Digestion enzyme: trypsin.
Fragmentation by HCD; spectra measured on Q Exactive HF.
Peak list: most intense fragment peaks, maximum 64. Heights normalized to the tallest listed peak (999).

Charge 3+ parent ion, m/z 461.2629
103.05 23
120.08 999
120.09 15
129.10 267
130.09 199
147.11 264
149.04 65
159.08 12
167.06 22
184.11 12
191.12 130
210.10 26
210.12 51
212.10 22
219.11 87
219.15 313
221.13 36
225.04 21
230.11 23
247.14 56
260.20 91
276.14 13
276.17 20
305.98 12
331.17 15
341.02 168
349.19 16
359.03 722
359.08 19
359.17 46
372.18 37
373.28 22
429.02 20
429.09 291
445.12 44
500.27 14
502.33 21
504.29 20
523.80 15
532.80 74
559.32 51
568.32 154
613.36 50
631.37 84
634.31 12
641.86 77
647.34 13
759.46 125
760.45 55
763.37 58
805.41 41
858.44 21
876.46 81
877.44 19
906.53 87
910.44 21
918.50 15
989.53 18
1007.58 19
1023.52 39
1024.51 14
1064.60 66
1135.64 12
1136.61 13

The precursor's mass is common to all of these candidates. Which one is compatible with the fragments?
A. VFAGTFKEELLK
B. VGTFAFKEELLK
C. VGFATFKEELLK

Option A, VFAGTFKEELLK. A count of matched b and y ions gives 15 for A, 8 for B and 10 for C.

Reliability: near certain
Fragment matches:
147.11,y1
260.20,y2
373.28,y3
502.33,y4
631.37,y5
759.46,y6
906.53,y7
1007.58,y8
504.29,y8++
1064.60,y9
532.80,y9++
1135.64,y10
568.32,y10++
641.86,y11++
247.14,b2
129.10,y1-H2O
130.09,y1-NH3
613.36,y5-H2O
523.80,y9-H2O++
559.32,y10-H2O++
219.15,a2
159.08,internal GT
191.12,internal FA-CO
212.10,internal AGT-H2O
219.11,internal FA
230.11,internal AGT
276.14,internal FAG
276.17,internal FK
372.18,internal EEL
500.27,internal KEEL
120.08,immonium F